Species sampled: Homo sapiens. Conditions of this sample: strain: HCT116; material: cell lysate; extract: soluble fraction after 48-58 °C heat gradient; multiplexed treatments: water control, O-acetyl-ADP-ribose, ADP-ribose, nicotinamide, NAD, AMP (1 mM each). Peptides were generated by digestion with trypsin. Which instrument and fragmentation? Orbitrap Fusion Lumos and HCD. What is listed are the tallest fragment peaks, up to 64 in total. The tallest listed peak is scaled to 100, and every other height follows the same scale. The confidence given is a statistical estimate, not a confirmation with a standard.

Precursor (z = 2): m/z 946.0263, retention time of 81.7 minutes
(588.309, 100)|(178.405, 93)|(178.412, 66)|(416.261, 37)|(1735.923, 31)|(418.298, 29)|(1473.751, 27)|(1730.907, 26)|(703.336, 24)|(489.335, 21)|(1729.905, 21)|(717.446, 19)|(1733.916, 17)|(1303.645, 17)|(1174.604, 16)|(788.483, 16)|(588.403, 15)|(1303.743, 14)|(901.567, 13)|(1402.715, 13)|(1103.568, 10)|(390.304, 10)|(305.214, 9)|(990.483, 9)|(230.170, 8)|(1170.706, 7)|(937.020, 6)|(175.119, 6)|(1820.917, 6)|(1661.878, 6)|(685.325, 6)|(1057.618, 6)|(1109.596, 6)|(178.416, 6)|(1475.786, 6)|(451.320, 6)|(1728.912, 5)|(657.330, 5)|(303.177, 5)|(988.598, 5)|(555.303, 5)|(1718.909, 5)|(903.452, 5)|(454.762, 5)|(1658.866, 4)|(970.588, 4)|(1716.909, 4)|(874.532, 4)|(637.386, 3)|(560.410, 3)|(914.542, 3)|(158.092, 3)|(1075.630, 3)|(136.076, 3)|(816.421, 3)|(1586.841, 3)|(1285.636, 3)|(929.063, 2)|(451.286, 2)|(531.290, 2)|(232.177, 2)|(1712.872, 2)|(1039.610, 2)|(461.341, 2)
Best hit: [TMTpro]-LAVEALSSLDGDLAGR
Match confidence: 99%
Competing matches: none found
Formula: C75[13C]7H140N20[15N]2O28
Theoretical neutral mass: 1890.0383 Da
Bond coverage: 14 of 15
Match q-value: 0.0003
Source protein: Creatine kinase B-type (CKB, P12277)
Position in protein: 157-172
Taxon: Homo sapiens
Residues the ladder does not order: A14-G15
Fragment ions:
y1-NH3+	158.092
y1+	175.119
y3+	303.177
whole tag	305.214
a1+	390.304
y4+	416.261
b1+	418.298
a2+	461.341
b2+	489.335
y5+	531.290
a3+	560.410
y6+	588.309
b3+	588.403
y7-H2O+	685.325
y7+	703.336
b4+	717.446
b5+	788.483
y8+	816.421
b6+	901.567
y9+	903.452
parent-H2O++	937.020
b7-H2O+	970.588
b7+	988.598
y10+	990.483
b8-H2O+	1057.618
b8+	1075.630
y11+	1103.568
b9-H2O+	1170.706
y12+	1174.604
y13-H2O+	1285.636
y13+	1303.645
b10+	1303.743
y14+	1402.715
y15+	1473.751
b12+	1475.786